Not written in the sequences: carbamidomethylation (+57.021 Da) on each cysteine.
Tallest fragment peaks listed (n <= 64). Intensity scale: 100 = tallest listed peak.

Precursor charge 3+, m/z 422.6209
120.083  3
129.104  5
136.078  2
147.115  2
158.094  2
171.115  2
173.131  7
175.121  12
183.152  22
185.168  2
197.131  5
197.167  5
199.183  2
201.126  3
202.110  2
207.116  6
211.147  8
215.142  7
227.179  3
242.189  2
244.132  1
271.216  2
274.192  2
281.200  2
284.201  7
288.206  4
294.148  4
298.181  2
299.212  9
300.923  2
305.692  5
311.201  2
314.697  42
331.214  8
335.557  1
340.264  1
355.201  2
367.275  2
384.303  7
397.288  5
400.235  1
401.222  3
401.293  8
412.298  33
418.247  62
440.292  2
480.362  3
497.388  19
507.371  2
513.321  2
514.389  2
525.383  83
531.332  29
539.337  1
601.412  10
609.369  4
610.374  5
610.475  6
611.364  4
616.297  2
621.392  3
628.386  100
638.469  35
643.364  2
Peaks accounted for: [(175.121, "y1 +R"), (274.192, "y2 +V"), (331.214, "y3 +G"), (418.247, "y4 +S"), (531.332, "y5 +L"), (628.386, "y6 +P"), (314.697, "y6++"), (299.212, "b3 +KGI"), (412.298, "b4 +I"), (525.383, "b5 +I"), (638.469, "b6 +I"), (158.094, "y1-NH3"), (400.235, "y4-H2O"), (401.222, "y4-NH3"), (513.321, "y5-H2O"), (610.374, "y6-H2O"), (611.364, "y6-NH3"), (305.692, "y6-H2O++"), (281.200, "b3-H2O"), (507.371, "b5-H2O"), (271.216, "a3"), (384.303, "a4"), (497.388, "a5"), (610.475, "a6"), (171.115, "internal GI"), (173.131, "internal LS-CO"), (183.152, "internal IP-CO"), (199.183, "internal II-CO"), (201.126, "internal LS"), (211.147, "internal IP"), (227.179, "internal II"), (244.132, "internal SGV"), (284.201, "internal GII"), (298.181, "internal PLS"), (340.264, "internal III"), (355.201, "internal PLSG"), (397.288, "internal GIII")]
Proposed sequence: KGIIIIPLSGVR
Certainty: 0.99
Elemental formula: C59H108N16O14; Precursor error: +14.0 ppm; Matched intensity: 86%; Backbone bonds with an ion: 9 of 11; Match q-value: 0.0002; Source protein: Transcription-repair-coupling factor (mfd, A0AAW8R9C1); Residues: 114-125; Observed mass: 1264.841 Da; Order taken from the database: K1-I3

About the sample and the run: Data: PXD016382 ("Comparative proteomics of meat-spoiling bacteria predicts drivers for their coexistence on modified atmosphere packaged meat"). Conditions of this sample: material: bacterial cells; medium: meat simulation medium; time: exponential growth phase. Digestion protease: trypsin. Instrument: Q Exactive HF-X; fragmentation: HCD.